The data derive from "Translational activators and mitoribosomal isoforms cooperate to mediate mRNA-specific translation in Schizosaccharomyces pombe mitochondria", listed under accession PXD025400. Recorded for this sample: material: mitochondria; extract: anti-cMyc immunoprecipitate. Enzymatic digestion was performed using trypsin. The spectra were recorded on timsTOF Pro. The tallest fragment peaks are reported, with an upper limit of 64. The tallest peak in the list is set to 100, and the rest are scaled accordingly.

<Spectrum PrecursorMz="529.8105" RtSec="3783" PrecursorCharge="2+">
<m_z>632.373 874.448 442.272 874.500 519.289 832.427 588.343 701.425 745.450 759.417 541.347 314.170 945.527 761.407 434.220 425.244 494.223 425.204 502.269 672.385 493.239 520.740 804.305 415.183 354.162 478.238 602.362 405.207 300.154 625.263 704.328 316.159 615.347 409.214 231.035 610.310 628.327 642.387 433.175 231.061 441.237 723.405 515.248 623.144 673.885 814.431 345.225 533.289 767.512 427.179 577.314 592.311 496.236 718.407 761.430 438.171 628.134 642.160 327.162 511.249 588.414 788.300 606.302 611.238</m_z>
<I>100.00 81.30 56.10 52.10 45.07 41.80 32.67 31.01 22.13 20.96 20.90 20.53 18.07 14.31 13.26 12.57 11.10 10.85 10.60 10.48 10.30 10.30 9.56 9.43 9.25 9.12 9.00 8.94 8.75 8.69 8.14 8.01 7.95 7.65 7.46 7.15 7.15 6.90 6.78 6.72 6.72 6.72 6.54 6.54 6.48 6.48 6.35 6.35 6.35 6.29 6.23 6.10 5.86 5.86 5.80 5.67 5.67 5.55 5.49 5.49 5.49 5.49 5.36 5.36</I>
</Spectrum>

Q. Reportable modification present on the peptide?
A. No modification to report.

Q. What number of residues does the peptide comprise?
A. 10 residues long.

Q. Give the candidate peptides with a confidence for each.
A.
1) LAEILSSGIR (confidence 99%)

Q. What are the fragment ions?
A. 345.225 y3; 519.289 y5; 632.373 y6; 745.450 y7; 874.500 y8; 945.527 y9; 314.170 b3; 615.347 y6-17
Probably mixed in: AIDSMVPIGR, 2+, precursor 529.78. Ions: 300.154 b3; 541.347 y5; 672.385 y6; 759.417 y7; 874.448 y8